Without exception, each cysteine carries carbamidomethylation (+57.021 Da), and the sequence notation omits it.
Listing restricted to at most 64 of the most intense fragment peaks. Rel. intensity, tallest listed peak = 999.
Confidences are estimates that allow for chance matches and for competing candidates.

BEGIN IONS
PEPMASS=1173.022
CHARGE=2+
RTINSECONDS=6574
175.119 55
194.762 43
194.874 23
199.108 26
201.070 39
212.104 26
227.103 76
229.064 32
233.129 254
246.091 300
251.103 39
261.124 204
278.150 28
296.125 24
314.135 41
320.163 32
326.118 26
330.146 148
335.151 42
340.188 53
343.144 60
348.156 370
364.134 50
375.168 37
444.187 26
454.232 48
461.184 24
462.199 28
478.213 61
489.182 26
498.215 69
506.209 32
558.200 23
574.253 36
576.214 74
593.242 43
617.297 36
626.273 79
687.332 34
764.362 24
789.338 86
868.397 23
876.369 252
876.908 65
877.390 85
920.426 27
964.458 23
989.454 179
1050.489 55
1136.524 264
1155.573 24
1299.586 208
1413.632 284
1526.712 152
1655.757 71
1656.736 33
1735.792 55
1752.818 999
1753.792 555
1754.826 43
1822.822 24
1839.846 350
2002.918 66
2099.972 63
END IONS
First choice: MNPYSPELNYFLSYQYCR
Probability: 99%
Matched intensity: 84%; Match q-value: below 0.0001; Residues whose order the peaks leave open: M1-N2
Identified fragments: 175.119 (y_1); 199.108 (int PE-CO); 212.104 (int NP); 227.103 (int PE); 229.064 (b_2-NH3); 233.129 (int PY-CO); 246.091 (b_2); 251.103 (int YS); 261.124 (int PY); 296.125 (int SPE-H2O); 314.135 (int SPE); 326.118 (b_3-NH3); 330.146 (int PYS-H2O); 335.151 (y_2); 340.188 (int PEL); 343.144 (b_3); 348.156 (int PYS); 375.168 (int NPY); 454.232 (int PELN); 462.199 (int NPYS); 478.213 (a_4); 489.182 (b_4-NH3); 498.215 (y_3); 506.209 (b_4); 574.253 (int PYSPE); 576.214 (b_5-NH3); 593.242 (b_5); 617.297 (int PELNY); 626.273 (y_4); 687.332 (int PYSPEL); 764.362 (int PELNYF); 789.338 (y_5); 868.397 (y_13-NH3 2+); 876.369 (y_6); 876.908 (y_13 2+); 920.426 (y_14 2+); 989.454 (y_7); 1050.489 (y_16 2+); 1136.524 (y_8); 1299.586 (y_9); 1413.632 (y_10); 1526.712 (y_11); 1655.757 (y_12); 1735.792 (y_13-NH3); 1752.818 (y_13); 1822.822 (y_14-NH3); 1839.846 (y_14); 2002.918 (y_15); 2099.972 (y_16)

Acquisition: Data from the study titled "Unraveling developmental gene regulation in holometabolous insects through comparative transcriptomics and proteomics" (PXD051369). Taxonomy: Bombyx mori. Sample details: material: whole animal; time: pupa, day 3 post-pupation; stage: pupa. Protease used: trypsin. Instrument = Orbitrap Exploris 480; fragmentation = HCD.